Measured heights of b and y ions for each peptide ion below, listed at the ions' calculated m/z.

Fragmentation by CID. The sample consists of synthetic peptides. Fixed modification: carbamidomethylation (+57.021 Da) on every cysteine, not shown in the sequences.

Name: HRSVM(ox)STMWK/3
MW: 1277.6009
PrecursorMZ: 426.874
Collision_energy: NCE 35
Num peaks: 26
147.11 22 y1
167.10 3 y2 2+
191.10 6 b3 2+
240.64 12 b4 2+
283.14 6 y4 2+
294.17 7 b2
314.16 52 b5 2+
326.66 7 y5 2+
333.19 20 y2
357.67 17 b6 2+
381.20 18 b3
400.18 100 y6 2+
408.20 93 b7 2+
473.72 59 b8 2+
480.27 21 b4
493.23 11 y8 2+
565.28 22 y4
566.75 50 b9 2+
571.28 26 y9 2+
627.30 7 b5
652.31 29 y5
799.35 8 y6
815.38 6 b7
898.42 1 y7
946.42 22 b8
985.45 1 y8

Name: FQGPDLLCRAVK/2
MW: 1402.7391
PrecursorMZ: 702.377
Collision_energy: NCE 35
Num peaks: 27
246.18 3 y2
276.13 18 b2
317.22 4 y3
333.16 7 b3
430.21 8 b4
430.26 8 y7 2+
473.32 9 y4
536.30 13 y9 2+
544.27 2 b9 2+
545.24 18 b5
564.81 100 y10 2+
579.79 11 b10 2+
628.84 6 y11 2+
629.32 23 b11 2+
633.35 24 y5
658.32 7 b6
746.43 22 y6
771.40 3 b7
859.52 66 y7
931.43 3 b8
974.55 4 y8
1071.60 14 y9
1087.54 10 b9
1128.62 59 y10
1158.57 9 b10
1256.68 1 y11
1257.64 34 b11

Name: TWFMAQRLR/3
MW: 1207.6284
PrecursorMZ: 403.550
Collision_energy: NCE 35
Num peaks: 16
175.12 1 y1
222.66 1 y3 2+
286.68 1 y4 2+
288.13 19 b2
288.20 19 y2
322.20 1 y5 2+
387.72 5 y6 2+
435.20 1 b3
461.22 100 b7 2+
461.26 100 y7 2+
554.30 6 y8 2+
566.24 1 b4
572.36 1 y4
637.28 1 b5
643.40 1 y5
765.34 1 b6

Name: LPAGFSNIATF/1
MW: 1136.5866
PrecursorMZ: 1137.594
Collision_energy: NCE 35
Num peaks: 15
338.17 1 y3
339.20 1 b4
451.26 2 y4
486.27 11 b5
565.30 3 y5
573.30 16 b6
652.33 32 y6
687.35 73 b7
799.40 3 y7
800.43 100 b8
856.42 11 y8
871.47 70 b9
927.46 14 y9
972.51 48 b10
1024.51 20 y10

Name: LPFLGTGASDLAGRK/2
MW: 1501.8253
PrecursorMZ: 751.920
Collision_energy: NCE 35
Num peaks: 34
211.14 1 b2
303.21 2 y2
358.21 29 b3
360.24 7 y3
409.23 1 y8 2+
431.27 10 y4
437.74 2 y9 2+
471.30 20 b4
488.26 5 y10 2+
516.78 8 y11 2+
528.32 7 b5
544.36 57 y5
573.32 29 y12 2+
629.37 18 b6
646.85 37 y13 2+
659.38 35 y6
678.87 27 b14 2+
686.39 26 b7
695.38 86 y14 2+
746.42 8 y7
757.42 2 b8
817.45 15 y8
844.46 2 b9
874.47 44 y9
959.48 40 b10
975.52 29 y10
1032.54 100 y11
1072.57 2 b11
1143.60 4 b12
1145.63 26 y12
1200.63 1 b13
1292.70 19 y13
1356.73 7 b14
1389.75 3 y14

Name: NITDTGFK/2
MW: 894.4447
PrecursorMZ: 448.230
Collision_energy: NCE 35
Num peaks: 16
147.11 1 y1
228.13 24 b2
284.14 1 y5 2+
294.18 1 y2
329.18 1 b3
334.67 1 y6 2+
351.20 1 y3
391.21 2 y7 2+
444.21 1 b4
452.25 1 y4
545.26 1 b5
567.28 4 y5
602.28 1 b6
668.33 100 y6
749.35 1 b7
781.41 1 y7

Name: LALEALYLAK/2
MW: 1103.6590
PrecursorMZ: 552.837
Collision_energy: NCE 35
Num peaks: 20
185.13 21 b2
218.15 9 y2
298.21 12 b3
304.19 1 y5 2+
331.23 15 y3
404.23 1 y7 2+
427.26 20 b4
460.78 77 y8 2+
494.30 43 y4
496.29 19 y9 2+
498.29 19 b5
607.38 33 y5
611.38 23 b6
678.42 79 y6
774.44 16 b7
807.46 59 y7
887.52 19 b8
920.55 100 y8
958.56 13 b9
991.58 13 y9

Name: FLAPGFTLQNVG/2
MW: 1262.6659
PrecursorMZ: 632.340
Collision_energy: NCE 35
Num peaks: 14
261.16 27 b2
289.15 4 y3
332.20 51 b3
417.21 11 y4
429.25 3 b4
486.27 6 b5
530.29 14 y5
734.39 17 b7
778.41 4 y7
847.47 13 b8
932.48 100 y9
975.53 6 b9
1003.52 5 y10
1089.57 14 b10

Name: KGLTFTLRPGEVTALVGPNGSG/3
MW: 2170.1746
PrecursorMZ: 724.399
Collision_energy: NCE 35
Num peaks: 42
220.09 1 y3
274.17 1 b5 2+
299.21 1 b3
334.14 1 y4
381.23 1 b7 2+
400.26 1 b4
431.19 2 y5
459.28 2 b8 2+
488.21 21 y6
536.32 1 b10 2+
547.32 1 b5
587.28 6 y7
600.84 1 b11 2+
648.37 1 b6
650.37 4 b12 2+
700.36 4 y8
700.90 4 b13 2+
736.42 4 b14 2+
761.46 1 b7
762.41 1 y16 2+
771.40 1 y9
792.96 20 b15 2+
842.49 100 b16 2+
871.00 16 b17 2+
872.45 4 y10
886.47 1 y18 2+
917.56 1 b8
919.53 1 b18 2+
936.99 1 y19 2+
971.52 1 y11
976.55 6 b19 2+
993.54 1 y20 2+
1005.06 4 b20 2+
1014.61 1 b9
1022.05 2 y21 2+
1048.58 1 b21 2+
1071.63 1 b10
1100.56 1 y12
1157.58 1 y13
1200.67 1 b11
1254.63 1 y14
1299.74 1 b12

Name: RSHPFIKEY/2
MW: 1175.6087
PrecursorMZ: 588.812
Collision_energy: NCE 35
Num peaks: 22
182.08 7 y1
244.14 1 b2
311.12 6 y2
313.16 2 b5 2+
350.19 1 y5 2+
369.71 7 b6 2+
381.20 5 b3
433.75 23 b7 2+
439.22 9 y3
467.25 9 y7 2+
478.25 1 b4
498.27 79 b8 2+
510.76 1 y8 2+
552.30 2 y4
625.32 12 b5
699.37 1 y5
738.40 57 b6
796.42 3 y6
866.50 100 b7
933.48 4 y7
995.54 5 b8
1020.51 1 y8